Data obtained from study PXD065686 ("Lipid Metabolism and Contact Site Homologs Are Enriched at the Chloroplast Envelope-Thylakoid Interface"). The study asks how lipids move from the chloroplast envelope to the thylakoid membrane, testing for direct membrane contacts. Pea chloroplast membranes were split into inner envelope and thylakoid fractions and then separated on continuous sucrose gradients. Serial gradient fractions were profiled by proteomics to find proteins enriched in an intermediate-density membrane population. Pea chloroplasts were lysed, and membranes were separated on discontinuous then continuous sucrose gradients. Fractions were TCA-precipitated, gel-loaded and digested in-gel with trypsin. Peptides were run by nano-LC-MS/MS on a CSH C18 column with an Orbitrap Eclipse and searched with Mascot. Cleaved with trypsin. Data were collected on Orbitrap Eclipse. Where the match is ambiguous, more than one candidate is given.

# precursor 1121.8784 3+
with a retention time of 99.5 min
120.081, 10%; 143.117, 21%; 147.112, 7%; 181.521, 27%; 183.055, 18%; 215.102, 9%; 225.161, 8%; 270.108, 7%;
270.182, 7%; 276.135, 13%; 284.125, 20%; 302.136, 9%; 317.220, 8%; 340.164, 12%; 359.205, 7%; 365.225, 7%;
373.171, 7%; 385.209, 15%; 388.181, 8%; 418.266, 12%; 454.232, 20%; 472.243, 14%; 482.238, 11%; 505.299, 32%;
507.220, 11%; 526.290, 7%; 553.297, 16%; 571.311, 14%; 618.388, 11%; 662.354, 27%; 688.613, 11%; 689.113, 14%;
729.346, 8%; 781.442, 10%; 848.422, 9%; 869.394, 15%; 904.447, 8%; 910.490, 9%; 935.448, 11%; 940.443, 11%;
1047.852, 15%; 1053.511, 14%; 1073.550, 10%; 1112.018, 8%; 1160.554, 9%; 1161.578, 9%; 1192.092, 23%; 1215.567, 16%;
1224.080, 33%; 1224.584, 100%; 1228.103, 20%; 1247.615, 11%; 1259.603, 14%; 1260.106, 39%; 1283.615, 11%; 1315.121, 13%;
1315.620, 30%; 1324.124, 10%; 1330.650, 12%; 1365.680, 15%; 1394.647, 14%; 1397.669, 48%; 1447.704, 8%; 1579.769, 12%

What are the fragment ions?
y23^2+i = 1260.106, y22^2 = 1224.080, y5 = 505.299, y24-17^2+i = 1315.620, y22-64^2 = 1192.092, a2 = 143.117, internal-VDS-18 = 284.125, b5-18 = 454.232, y22-17^2 = 1215.567, b6-18 = 553.297, b4 = 385.209, y12 = 1394.647, y23^2 = 1259.603, b5 = 472.243, b6 = 571.311, y24-17^2 = 1315.121, internal-PQN = 340.164, y4 = 418.266, y12-64 = 1330.650, y11 = 1247.615, y6 = 618.388, y9 = 1073.550, y7 = 781.442, imm. F = 120.081, internal-VDS = 302.136, y8 = 910.490, y3 = 317.220, b3 = 270.182, y1 = 147.112

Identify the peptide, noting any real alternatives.
GLVDSVFQAPQNAGTHYAIM(+15.99)SSYEYLSTGLK
Confidence: confident, 99%

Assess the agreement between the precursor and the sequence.
m/z calculated: 1121.8782. Resulting error: +0.1 ppm.

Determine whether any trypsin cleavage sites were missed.
Count: 0.